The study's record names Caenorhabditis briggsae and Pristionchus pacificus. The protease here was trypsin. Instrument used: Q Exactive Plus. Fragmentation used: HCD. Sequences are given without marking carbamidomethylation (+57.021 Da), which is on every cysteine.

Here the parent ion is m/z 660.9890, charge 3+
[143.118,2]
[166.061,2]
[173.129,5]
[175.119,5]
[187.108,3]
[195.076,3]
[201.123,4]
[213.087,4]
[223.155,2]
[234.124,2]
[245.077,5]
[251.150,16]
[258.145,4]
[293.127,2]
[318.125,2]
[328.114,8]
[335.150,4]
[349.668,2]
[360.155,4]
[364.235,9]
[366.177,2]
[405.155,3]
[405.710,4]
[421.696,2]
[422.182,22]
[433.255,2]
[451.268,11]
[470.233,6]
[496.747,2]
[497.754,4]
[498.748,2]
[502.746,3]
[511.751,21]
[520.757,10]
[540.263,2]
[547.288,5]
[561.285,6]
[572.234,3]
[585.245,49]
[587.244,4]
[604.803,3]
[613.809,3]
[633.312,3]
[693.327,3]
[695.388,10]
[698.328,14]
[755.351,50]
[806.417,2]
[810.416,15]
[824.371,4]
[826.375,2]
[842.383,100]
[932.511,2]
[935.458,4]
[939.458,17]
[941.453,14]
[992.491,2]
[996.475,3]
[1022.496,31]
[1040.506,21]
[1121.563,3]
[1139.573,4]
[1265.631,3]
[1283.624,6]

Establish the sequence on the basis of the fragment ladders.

Given a precursor m/z of 660.9890 and a charge of 3+, the neutral mass equals 1979.945 Da.

With water plus a proton (19.018) as the starting point, the y ladder from the C-terminus reads:
y1 175.119: +156.101 = R
y2 335.150: +160.031 = C(+57.02)
y3 422.182: +87.032 = S
y4 585.245: +163.063 = Y
y5 698.328: +113.083 = L/I
y6 755.351: +57.023 = G
y7 842.383: +87.032 = S
y8 941.453: +99.070 = V
Interval from the last y ion to the full peptide (MH+): 1039.50 = a gap of unknown composition

Take a proton (1.007) as the start and read the b series from the N-terminus:
b2 251.150: +250.143 = maybe H + L/I; order not shown
b3 364.235: +113.085 = L/I
b4 451.268: +87.033 = S
b6 695.388: +244.120 = maybe F + P, or L/I + M; order not shown
b7 810.416: +115.028 = D
b8 939.458: +129.042 = E
b9 1040.506: +101.048 = T
b10 1139.573: +99.067 = V
b12 1283.624: +144.051 = maybe G + S; order not shown

Partial sequence: {250.143}LS{244.120}DETVSGLYSCR. L stands for leucine or isoleucine, which have the same mass.

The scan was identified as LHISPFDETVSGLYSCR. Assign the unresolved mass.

Gap 250.143 -> LH (250.143)
Gap 244.120 -> PF (244.121)
Calculated mass 1979.941 Da; observed 1979.945 Da.

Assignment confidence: 0.99
Ion assignments: internal-IS-CO (173.129), y1 (175.119), internal-VS (187.108), internal-IS (201.123), a2 (223.155), internal-DE (245.077), b2 (251.150), internal-SGL (258.145), y4^2 (293.127), y2-NH3 (318.125), y2 (335.150), y5^2 (349.668), internal-PFD (360.155), b3 (364.235), y3-NH3 (405.155), b7^2 (405.710), y7^2 (421.696), y3 (422.182), b4-H2O (433.255), b4 (451.268), b8^2 (470.233), b9-H2O^2 (511.751), b9^2 (520.757), b10-H2O^2 (561.285), y4 (585.245), b11-H2O^2 (604.803), b11^2 (613.809), b12-H2O^2 (633.312), b6 (695.388), y5 (698.328), y6 (755.351), b7 (810.416), y7-H2O (824.371), y7 (842.383), b8 (939.458), y8 (941.453), b9-H2O (1022.496), b9 (1040.506), b10-H2O (1121.563), b10 (1139.573), b12 (1283.624)